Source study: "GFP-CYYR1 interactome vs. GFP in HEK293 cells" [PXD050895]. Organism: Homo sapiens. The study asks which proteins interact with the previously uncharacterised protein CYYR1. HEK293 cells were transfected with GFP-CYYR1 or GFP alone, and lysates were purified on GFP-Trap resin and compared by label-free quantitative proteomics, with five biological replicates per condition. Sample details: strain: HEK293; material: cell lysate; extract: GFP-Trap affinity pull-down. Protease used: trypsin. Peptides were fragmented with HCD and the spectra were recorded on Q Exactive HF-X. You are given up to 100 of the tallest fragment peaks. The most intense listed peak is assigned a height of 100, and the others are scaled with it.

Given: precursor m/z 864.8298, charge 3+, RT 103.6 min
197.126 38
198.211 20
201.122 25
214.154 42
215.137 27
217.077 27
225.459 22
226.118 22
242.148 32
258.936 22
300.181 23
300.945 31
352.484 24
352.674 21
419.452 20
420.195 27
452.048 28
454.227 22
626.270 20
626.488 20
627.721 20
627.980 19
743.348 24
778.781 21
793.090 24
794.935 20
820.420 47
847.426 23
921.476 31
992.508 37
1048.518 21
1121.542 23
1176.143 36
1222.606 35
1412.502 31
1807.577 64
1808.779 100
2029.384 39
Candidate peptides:
  QLPPTVVKPLILATEATSSLLGGMR, 90%
PTMs: none
Calculated mass: 2591.4720 Da
Error: -1.7 ppm
Share of listed intensity explained: 27%
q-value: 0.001
Protein: Autophagy-related protein 2 homolog A (ATG2A, Q2TAZ0)
Location: 1892-1916
Species: Homo sapiens
Observed mass: 2591.468 Da
Order not shown by the fragments: Q1-L2, P3-A13, S18-L21, G22-R25
Peaks accounted for: 820.420 -> y8 | 214.154 -> a2 | 992.508 -> y10 | 1176.143 -> y23 2+ | 1222.606 -> y12 | 242.148 -> b2 | 921.476 -> y9 | 420.195 -> y4 | 1121.542 -> y11